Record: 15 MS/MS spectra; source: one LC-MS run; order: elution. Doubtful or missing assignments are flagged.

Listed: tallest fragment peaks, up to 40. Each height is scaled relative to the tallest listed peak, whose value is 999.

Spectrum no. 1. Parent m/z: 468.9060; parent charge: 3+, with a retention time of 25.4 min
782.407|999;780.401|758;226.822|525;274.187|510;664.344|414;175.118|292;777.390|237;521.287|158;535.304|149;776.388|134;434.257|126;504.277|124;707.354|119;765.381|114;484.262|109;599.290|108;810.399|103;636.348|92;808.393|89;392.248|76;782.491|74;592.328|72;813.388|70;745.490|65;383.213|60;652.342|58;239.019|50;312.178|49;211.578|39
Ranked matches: {"(tmtpro)-SQ(deam)ADVDTAHR": 0.99}
Ions assigned: 175.118 y1, 312.178 y2, 383.213 y3, 392.248 b1, 484.262 y4, 521.287 b2, 592.328 b3, 599.290 y5, 707.354 b4, 813.388 y7

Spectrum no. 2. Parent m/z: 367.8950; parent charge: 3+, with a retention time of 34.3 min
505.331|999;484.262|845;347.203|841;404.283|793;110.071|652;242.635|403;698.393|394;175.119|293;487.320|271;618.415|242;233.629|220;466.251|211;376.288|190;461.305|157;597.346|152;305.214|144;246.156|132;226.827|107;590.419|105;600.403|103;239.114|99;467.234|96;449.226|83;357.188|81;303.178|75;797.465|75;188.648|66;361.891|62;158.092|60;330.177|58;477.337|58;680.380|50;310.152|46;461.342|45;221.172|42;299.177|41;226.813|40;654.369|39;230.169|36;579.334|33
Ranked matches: {"(tmtpro)-VTIHTAR": 0.99}
Ions assigned: 110.071 imm(H), 158.092 y1-17, 175.119 y1, 233.629 y4-18^2+, 239.114 int HT, 242.635 y4^2+, 246.156 y2, 299.177 y5^2+, 305.214 tag ion, 310.152 int HTA, 330.177 y3-17, 347.203 y3, 361.891 precursor-18^3+, 376.288 a1, 404.283 b1, 466.251 y4-18, 467.234 y4-17, 477.337 a2, 484.262 y4, 487.320 b2-18, 505.331 b2, 579.334 y5-18, 590.419 a3, 597.346 y5, 600.403 b3-18, 618.415 b3, 680.380 y6-18, 698.393 y6

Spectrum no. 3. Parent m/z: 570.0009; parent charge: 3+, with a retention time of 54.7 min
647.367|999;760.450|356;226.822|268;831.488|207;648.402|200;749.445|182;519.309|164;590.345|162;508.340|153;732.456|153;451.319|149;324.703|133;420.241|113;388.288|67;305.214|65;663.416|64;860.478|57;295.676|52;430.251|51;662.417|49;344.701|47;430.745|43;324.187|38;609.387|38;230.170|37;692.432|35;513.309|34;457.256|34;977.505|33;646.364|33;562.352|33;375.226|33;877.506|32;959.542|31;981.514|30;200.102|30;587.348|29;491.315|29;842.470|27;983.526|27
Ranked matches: {"(tmtpro)-DVAGLAQTGT(-h2o)GK(tmtpro)": 0.45, "(tmtpro)-DVAGLAQT(-h2o)GTGK(tmtpro)": 0.30}
These differ only in where the modification sits.
Ions assigned under the best match: 200.102 int AQ, 305.214 tag ion, 324.703 y4^2+, 375.226 y5^2+, 420.241 b1, 430.251 y6-18^2+, 430.745 y6-17^2+, 451.319 y1, 491.315 a2, 508.340 y2, 519.309 b2, 562.352 a3, 590.345 b3, 647.367 b4, 648.402 y4, 732.456 a5, 749.445 y5, 760.450 b5, 831.488 b6, 860.478 y6-17, 877.506 y6, 959.542 b7

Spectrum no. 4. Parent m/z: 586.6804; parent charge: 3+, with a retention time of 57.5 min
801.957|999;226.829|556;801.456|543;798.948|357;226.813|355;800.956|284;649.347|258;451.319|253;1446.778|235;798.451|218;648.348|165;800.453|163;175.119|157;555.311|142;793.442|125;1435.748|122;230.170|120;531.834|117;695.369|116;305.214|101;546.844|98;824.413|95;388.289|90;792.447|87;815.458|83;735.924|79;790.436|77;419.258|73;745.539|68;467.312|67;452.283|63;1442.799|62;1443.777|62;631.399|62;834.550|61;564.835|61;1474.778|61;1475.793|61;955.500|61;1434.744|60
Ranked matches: {"(tmtpro)-FQDEVGGK(tmtpro)LR picked at isotope +1": 0.75}
Ions assigned: 175.119 y1, 305.214 tag ion, 452.283 b1, 467.312 y6^2+, 531.834 y7^2+, 695.369 b3, 824.413 b4, 834.550 y5

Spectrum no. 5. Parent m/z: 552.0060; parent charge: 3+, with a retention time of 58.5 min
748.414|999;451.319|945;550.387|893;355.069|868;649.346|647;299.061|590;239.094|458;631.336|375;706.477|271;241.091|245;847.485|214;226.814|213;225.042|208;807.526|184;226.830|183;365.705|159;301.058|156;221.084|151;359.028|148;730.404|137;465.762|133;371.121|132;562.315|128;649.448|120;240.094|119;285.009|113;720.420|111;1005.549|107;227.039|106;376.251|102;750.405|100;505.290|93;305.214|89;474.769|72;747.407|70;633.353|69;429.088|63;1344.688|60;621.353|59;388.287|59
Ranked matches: {"(tmtpro)-AEGSVVTGVVK(tmtpro)": 0.99}
Ions assigned: 305.214 tag ion, 376.251 b1, 451.319 y1, 505.290 b2, 550.387 y2, 562.315 b3, 621.353 a4, 631.336 b4-18, 649.346 b4, 706.477 y4, 720.420 a5, 730.404 b5-18, 748.414 b5, 807.526 y5, 847.485 b6, 1005.549 b8

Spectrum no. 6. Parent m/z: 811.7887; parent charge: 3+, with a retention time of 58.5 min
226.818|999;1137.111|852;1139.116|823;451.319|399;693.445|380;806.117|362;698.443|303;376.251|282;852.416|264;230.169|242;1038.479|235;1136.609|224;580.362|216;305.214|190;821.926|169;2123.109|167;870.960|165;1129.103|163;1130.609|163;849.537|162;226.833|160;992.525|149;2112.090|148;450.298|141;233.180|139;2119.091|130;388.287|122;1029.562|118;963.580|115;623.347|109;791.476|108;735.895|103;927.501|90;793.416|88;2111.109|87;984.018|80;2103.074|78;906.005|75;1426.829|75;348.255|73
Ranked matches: {"(tmtpro)-AGW(kyn)NDADK(tmtpro)NGVLEK(tmtpro)": 0.90}
Ions assigned: 305.214 tag ion, 348.255 a1, 376.251 b1, 451.319 y1, 580.362 y2, 623.347 b3, 693.445 y3, 698.443 y7^2+, 735.895 b8^2+, 791.476 y9^2+, 806.117 precursor-17^3+, 849.537 y5, 852.416 b5, 870.960 b11^2+, 906.005 y11^2+, 927.501 b12^2+, 963.580 y6, 992.525 y12-17^2+, 1029.562 y13^2+, 1038.479 b7

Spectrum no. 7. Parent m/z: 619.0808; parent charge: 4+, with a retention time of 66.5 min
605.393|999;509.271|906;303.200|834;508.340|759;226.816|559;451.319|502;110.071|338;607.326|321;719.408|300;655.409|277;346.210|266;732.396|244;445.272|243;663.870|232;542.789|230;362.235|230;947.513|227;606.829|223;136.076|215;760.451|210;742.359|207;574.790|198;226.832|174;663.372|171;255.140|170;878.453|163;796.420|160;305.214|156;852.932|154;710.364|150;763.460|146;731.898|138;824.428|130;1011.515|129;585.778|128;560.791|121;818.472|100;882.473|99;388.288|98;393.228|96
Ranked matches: {"(tmtpro)-GM(ox)PLYEHIAELNGTPGK(tmtpro) with a sodium ion in place of a proton (+21.982 Da); the site is not settled": 0.90}
Ions assigned: 110.071 imm(H), 136.076 imm(Y), 303.200 y3^2+, 305.214 tag ion, 362.235 b1, 445.272 b2-64, 451.319 y1, 508.340 y2, 509.271 b2, 574.790 b7^2+, 605.393 y3, 606.829 y9^2+, 607.326 y9^2+ 13C, 655.409 b4-64, 663.372 y10^2+, 663.870 y10^2+ 13C, 719.408 b4, 731.898 y11^2+, 732.396 y11^2+ 13C, 742.359 b10^2+, 763.460 y5, 796.420 y12^2+, 818.472 b5-64, 882.473 b5, 947.513 b6-64, 1011.515 b6

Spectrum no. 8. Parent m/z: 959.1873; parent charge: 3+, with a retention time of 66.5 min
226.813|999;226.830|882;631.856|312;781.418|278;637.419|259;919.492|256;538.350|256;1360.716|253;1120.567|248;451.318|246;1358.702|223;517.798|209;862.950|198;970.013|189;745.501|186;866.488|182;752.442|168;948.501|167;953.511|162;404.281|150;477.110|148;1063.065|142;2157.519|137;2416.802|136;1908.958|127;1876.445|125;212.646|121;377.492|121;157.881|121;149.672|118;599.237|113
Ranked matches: {"(tmtpro)-VVYRPDIN(deam)QGNYLTANDVSK(tmtpro)": 0.90}
Ions assigned: 404.281 b1, 451.318 y1, 517.798 b6^2+, 538.350 y2, 631.856 b8^2+, 637.419 y3, 752.442 y4, 781.418 b11^2+, 862.950 b12^2+, 866.488 y5, 919.492 b13^2+, 953.511 precursor-17^3+, 970.013 b14^2+

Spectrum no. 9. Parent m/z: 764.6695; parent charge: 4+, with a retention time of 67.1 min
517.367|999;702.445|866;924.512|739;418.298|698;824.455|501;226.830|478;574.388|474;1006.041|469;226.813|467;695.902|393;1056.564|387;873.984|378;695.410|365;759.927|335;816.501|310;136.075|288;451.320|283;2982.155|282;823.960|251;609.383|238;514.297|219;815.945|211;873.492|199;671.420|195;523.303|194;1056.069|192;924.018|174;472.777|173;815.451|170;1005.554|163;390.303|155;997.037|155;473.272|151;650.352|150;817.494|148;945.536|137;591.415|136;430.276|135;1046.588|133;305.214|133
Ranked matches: {"(tmtpro)-LVGQNQ(deam)TYTVQEGDK(tmtpro)NLQAIAR": 0.65, "(tmtpro)-LVGQNQTYTVQ(deam)EGDK(tmtpro)NLQAIAR": 0.25}
These differ only in where the modification sits.
Ions assigned under the best match: 136.075 imm(Y), 305.214 tag ion, 390.303 a1, 418.298 b1, 430.276 y4, 517.367 b2, 574.388 b3, 609.383 y8^2+, 671.420 y6, 695.410 y10^2+, 702.445 b4, 759.927 y11^2+, 815.451 y12-17^2+, 815.945 y12-17^2+ 13C, 823.960 y12^2+, 873.492 y13^2+, 924.018 y14^2+, 945.536 b6, 997.037 y15-17^2+, 1005.554 y15^2+, 1046.588 b7, 1056.069 y16^2+, 1056.564 y16^2+ 13C

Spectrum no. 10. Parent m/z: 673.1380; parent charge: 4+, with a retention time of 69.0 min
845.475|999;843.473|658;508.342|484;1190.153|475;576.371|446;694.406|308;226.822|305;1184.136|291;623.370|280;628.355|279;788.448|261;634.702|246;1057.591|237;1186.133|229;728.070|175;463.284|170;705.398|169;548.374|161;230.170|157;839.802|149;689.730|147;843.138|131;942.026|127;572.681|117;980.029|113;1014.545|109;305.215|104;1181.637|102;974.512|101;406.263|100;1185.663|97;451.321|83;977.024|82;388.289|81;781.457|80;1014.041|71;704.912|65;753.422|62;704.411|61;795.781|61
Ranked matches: not identified

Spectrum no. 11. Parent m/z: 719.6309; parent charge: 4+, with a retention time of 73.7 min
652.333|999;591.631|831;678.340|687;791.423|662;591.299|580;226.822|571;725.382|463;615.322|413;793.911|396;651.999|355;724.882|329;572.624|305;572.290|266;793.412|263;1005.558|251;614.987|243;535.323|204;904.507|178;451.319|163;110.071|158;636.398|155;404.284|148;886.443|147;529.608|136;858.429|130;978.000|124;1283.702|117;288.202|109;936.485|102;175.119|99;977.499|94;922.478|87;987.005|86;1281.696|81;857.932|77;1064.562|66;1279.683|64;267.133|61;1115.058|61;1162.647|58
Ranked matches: {"(tmtpro)-VMLAEAM(ox)RPEHEGVTILSSSELR": 0.80, "(tmtpro)-VMLAESMRPEHEGVTILSSSELR": 0.10}
Different peptides fit this precursor.
Ions assigned under the best match: 110.071 imm(H), 175.119 y1, 288.202 y2, 404.284 b1, 535.323 b2, 572.290 b12^3+, 572.624 b12^3+ 13C, 678.340 y6, 724.882 b10^2+, 725.382 b10^2+ 13C, 791.423 y7, 793.412 b11^2+, 793.911 b11^2+ 13C, 857.932 b12^2+, 858.429 b12^2+ 13C, 886.443 b13^2+, 904.507 y8, 977.499 b15-18^2+, 978.000 b15-18^2+ 13C, 1005.558 y9

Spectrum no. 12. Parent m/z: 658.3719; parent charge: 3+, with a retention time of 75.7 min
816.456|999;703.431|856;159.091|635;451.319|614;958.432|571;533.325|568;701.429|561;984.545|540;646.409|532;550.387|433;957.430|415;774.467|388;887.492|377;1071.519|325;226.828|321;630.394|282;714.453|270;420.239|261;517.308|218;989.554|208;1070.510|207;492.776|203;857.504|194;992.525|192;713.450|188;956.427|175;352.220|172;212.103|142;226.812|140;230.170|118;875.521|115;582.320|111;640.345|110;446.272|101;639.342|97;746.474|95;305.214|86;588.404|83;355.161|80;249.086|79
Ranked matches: {"(tmtpro)-DLLGATNPAN(deam)ALAGTLR": 0.99}
Ions assigned: 212.103 int NP, 305.214 tag ion, 355.161 int PAN(deam)A, 420.239 b1, 446.272 y4, 492.776 y10^2+, 517.308 y5, 533.325 b2, 630.394 y6, 646.409 b3, 701.429 y7, 703.431 b4, 746.474 a5, 774.467 b5, 816.456 y8, 857.504 b6-18, 875.521 b6, 887.492 y9, 984.545 y10, 989.554 b7

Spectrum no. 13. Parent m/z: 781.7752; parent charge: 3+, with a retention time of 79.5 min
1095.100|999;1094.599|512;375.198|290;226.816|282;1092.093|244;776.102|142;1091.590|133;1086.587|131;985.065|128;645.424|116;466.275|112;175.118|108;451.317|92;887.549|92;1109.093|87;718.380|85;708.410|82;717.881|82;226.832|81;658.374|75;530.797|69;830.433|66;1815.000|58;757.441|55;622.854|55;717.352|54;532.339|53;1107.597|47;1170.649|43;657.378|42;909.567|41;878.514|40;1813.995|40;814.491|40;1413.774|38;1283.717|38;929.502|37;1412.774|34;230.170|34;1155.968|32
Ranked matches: {"(tmtpro)-K(tmtpro)GDEIAAVVLQVDAER with a sodium ion in place of a proton (+21.982 Da) (unlocalised)": 0.90}
Ions assigned: 175.118 y1, 375.198 y3, 530.797 b4^2+, 622.854 b6^2+, 658.374 b7^2+, 717.352 y6, 717.881 y13^2+, 718.380 y13^2+ 13C, 757.441 b9^2+, 776.102 precursor-17^3+, 830.433 y7, 909.567 b3, 929.502 y8, 985.065 b13^2+, 1170.649 y11, 1283.717 y12

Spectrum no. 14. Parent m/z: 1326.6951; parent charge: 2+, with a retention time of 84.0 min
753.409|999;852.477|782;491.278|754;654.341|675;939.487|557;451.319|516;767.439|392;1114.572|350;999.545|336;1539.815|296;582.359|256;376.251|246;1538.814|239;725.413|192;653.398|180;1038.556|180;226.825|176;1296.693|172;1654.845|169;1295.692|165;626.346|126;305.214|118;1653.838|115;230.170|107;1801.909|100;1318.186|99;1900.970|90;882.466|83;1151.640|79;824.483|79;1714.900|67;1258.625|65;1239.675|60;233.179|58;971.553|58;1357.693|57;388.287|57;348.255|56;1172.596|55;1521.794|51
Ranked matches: {"(tmtpro)-ADYVVFN(deam)GSVGSLVGDNAMK(tmtpro)": 0.99}
Ions assigned: 305.214 tag ion, 348.255 a1, 376.251 b1, 451.319 y1, 491.278 b2, 582.359 y2, 626.346 a3, 653.398 y3, 654.341 b3, 725.413 a4, 753.409 b4, 767.439 y4, 824.483 a5, 852.477 b5, 882.466 y5, 939.487 y6, 971.553 a6, 999.545 b6, 1038.556 y7, 1114.572 b7, 1151.640 y8, 1258.625 b9, 1295.692 y10, 1296.693 y10 13C, 1318.186 precursor-17^2+, 1357.693 b10, 1521.794 y13-17, 1538.814 y13, 1539.815 y13 13C, 1653.838 y14, 1654.845 y14 13C

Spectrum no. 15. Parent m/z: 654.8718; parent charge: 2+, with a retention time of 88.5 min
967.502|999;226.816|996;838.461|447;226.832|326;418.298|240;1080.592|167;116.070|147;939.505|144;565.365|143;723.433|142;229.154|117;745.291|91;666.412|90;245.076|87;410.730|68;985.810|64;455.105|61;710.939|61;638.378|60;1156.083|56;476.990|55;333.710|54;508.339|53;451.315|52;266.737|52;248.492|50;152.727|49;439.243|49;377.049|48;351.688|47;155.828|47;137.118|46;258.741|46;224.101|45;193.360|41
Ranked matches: {"(tmtpro)-IFTGDEILP": 0.99}
Ions assigned: 116.070 y1, 229.154 y2, 245.076 int DE, 418.298 b1, 565.365 b2, 666.412 b3, 723.433 b4, 838.461 b5, 939.505 a6, 967.502 b6, 1080.592 b7

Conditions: The digestion used trypsin. The mass spectrometer used for acquisition was Orbitrap Fusion Lumos.